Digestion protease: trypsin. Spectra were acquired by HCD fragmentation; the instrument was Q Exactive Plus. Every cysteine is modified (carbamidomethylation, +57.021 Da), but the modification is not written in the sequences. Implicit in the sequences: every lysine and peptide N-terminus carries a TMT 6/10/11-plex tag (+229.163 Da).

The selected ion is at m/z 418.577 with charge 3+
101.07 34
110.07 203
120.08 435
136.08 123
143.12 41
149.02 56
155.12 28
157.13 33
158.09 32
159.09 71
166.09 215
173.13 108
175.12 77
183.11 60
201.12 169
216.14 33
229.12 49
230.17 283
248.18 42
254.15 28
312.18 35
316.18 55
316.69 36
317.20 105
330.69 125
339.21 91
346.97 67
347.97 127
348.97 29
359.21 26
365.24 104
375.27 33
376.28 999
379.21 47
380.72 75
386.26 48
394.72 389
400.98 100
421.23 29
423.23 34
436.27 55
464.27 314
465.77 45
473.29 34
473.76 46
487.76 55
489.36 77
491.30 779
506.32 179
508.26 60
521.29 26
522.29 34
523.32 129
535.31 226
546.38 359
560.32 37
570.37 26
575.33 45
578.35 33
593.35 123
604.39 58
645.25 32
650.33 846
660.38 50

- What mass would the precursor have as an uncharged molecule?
  Using (m/z − 1.00728) × 3, the mass is 1252.709 Da.

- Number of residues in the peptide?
  7 residues in total.

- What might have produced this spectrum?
  1. SFADLDK, probability 99%

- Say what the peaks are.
  376.28: y1
650.33: b4
491.30: y2
120.08: imm F
464.27: b2
230.17: whole tag
535.31: b3
201.12: internal-DL-CO
317.20: b1
604.39: y3
436.27: a2
229.12: internal-DL
473.29: y2-H2O

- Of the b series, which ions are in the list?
  b1, b2, b3 and b4.

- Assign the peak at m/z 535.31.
  m/z: 535.31 | Ion: b3 | Description: the first 3 residues (SFA), charge 1+

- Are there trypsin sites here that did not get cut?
  No missed sites.

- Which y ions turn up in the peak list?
  y1, y2 and y3.